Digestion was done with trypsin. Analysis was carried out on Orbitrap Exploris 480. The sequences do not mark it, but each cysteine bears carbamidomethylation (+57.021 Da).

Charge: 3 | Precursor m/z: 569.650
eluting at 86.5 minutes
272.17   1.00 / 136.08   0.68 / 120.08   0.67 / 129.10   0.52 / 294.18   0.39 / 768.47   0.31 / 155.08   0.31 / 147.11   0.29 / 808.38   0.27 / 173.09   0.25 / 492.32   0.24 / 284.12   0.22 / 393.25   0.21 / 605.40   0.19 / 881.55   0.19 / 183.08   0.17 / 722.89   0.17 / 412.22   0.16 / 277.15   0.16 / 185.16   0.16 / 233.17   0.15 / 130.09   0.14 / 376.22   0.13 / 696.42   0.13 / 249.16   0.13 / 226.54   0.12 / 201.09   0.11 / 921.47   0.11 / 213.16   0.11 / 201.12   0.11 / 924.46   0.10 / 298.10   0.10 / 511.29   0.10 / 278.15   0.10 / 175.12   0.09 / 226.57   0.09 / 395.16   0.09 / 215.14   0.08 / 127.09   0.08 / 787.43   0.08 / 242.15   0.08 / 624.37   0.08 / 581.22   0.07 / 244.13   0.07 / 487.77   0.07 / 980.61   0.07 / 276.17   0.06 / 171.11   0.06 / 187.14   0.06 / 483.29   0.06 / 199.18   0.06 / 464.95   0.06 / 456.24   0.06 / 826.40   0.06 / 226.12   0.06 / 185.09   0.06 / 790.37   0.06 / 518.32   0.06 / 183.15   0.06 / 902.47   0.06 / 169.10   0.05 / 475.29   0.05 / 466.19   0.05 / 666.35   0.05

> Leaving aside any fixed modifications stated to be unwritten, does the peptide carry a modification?
None to report.

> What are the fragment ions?
120.08 is imm. F, 129.10 is y1-H2O, 130.09 is y1-NH3, 136.08 is imm. Y, 147.11 is y1, 169.10 is int. PA, 173.09 is a2, 183.08 is b2-H2O, 185.16 is int. VI-CO, 201.09 is b2, 213.16 is int. VI, 244.13 is int. DK, 276.17 is y2-H2O, 277.15 is y2-NH3, 284.12 is int. ADP, 294.18 is y2, 298.10 is b3-H2O, 376.22 is y3-NH3, 393.25 is y3, 395.16 is b4-H2O, 412.22 is int. PADK, 466.19 is b5-H2O, 475.29 is y4-NH3, 492.32 is y4, 511.29 is int. PADKV, 581.22 is b6-H2O, 605.40 is y5, 624.37 is int. PADKVI, 696.42 is y12(2+), 768.47 is y6, 808.38 is b8-H2O, 826.40 is b8, 881.55 is y7, 921.47 is b9-H2O, 980.61 is y8

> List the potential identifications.
EADPADKVIYIVVFK
Estimated probability: 0.99
Lower-ranked matches: none

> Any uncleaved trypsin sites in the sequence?
Cleavage did not occur after K7; the total is 1.